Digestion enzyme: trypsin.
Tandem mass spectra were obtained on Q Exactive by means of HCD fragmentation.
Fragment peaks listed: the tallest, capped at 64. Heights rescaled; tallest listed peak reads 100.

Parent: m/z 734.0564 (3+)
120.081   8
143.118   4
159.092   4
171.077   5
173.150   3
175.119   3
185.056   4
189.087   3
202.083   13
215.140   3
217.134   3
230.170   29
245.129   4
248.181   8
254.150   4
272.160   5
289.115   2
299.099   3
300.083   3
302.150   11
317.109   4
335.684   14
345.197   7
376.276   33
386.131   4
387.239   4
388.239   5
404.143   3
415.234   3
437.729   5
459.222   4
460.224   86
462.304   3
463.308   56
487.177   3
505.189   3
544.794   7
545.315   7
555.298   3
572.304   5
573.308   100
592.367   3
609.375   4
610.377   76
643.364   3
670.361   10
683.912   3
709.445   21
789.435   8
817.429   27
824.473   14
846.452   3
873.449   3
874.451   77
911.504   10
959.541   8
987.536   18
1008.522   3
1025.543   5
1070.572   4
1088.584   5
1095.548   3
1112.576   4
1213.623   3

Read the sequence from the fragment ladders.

In neutral form, the 3+ precursor at m/z 734.0564 has a mass of 2199.147 Da.

The y series goes from the C-terminus, and its starting value is water plus a proton (19.018):
y1 376.276: +357.258 = K(+229.16)
y2 463.308: +87.032 = S
y3 610.377: +147.069 = F
y4 709.445: +99.068 = V
y5 824.473: +115.028 = D
y6 911.504: +87.031 = S
y7 1025.543: +114.039 = N
y8 1112.576: +87.033 = S
y9 1213.623: +101.047 = T
Taking the last y ion from MH+ leaves 986.53 = residues not identified by this step

b ladder, read from the N-terminal end, beginning with a proton (1.007):
b1 345.197: +344.190 = D with the terminal +229.16
b2 460.224: +115.027 = D
b3 573.308: +113.084 = L/I
b4 670.361: +97.053 = P
b5 817.429: +147.068 = F
b6 874.451: +57.022 = G
b7 987.536: +113.085 = L/I
b8 1088.584: +101.048 = T

The sequence assigned to this spectrum is (+229.16)-DDIPFGITSNSDVFSK(+229.16), and its computed mass is 2199.147 Da. The ladders do not distinguish L from I.

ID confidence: 0.99
Labelled peaks: {"b3": 573.31, "b2": 460.22, "b6": 874.45, "y3": 610.38, "y2": 463.31, "y1": 376.28, "whole tag": 230.17, "b5": 817.43, "y4": 709.45, "b7": 987.54, "y5": 824.47, "internal SN": 202.08, "internal PFG": 302.15, "y6": 911.50, "b4": 670.36, "F immonium": 120.08, "a7": 959.54, "a5": 789.44, "b1": 345.20, "a3": 545.32, "internal GIT": 272.16, "internal TS-H2O": 171.08, "b8": 1088.58, "y7": 1025.54, "y8": 1112.58, "b8-H2O": 1070.57, "internal PF": 245.13, "internal GIT-H2O": 254.15, "internal NSD": 317.11, "internal PF-CO": 217.13, "y9": 1213.62, "internal IT": 215.14, "internal NSD-H2O": 299.10, "internal SNSD": 404.14, "b3-H2O": 555.30, "y8-NH3": 1095.55, "a6": 846.45, "y7-NH3": 1008.52, "internal IPFG": 415.23, "y3-H2O": 592.37, "internal TS": 189.09, "internal SNS": 289.12}